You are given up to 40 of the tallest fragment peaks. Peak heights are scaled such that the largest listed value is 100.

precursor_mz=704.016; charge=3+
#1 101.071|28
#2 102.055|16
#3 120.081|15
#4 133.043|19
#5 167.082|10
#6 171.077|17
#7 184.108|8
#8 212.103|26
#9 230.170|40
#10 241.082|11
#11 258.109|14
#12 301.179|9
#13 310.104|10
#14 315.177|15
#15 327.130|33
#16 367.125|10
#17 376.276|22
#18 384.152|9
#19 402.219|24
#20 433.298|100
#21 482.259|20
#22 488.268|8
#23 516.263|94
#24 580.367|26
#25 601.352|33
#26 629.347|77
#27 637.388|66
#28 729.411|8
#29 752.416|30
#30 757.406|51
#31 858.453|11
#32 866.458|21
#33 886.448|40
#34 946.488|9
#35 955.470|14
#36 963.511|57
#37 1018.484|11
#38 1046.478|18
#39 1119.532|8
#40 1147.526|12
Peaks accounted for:
y2	433.298
b3	516.263
b4	629.347
y4	637.388
y7	963.511
b5	757.406
b6	886.448
tag ion	230.170
int PND	327.130
a4	601.352
y5	752.416
imm(Q)	101.071
y3	580.367
int PN	212.103
b2	402.219
y1	376.276
y6	866.458
y7^2	482.259
imm(C(cam))	133.043
b7	1046.478
imm(E)	102.055
imm(F)	120.081
int QE	258.109
b8	1147.526
a7	1018.484
a6	858.453
y7-NH3	946.488
int PNDG	384.152
int PN-CO	184.108
a8	1119.532
a5	729.411
a3	488.268
Sequence: (tmt)-GDNIQEC(cam)TPNDGFGK(tmt) (99%)
PTMs: a TMT 6/10/11-plex tag on the N-terminus, carbamidomethylation on C7 and a TMT 6/10/11-plex tag on K15 | Monoisotopic mass: 2109.0203 Da | Intensity explained: 91% | Bond coverage: 13 of 14 | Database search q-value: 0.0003 | Source protein: Fibrinogen gamma chain (FGG, I3JVB3) | Organism: Oreochromis niloticus | Order not fixed by the main ion series: G1-D2

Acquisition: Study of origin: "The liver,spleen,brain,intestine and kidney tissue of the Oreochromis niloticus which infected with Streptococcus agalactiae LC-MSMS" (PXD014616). The material is from Oreochromis niloticus niloticus. Conditions of this sample: fraction: 5. The enzyme used for digestion was trypsin. MS2 spectra: HCD, acquired on Q Exactive.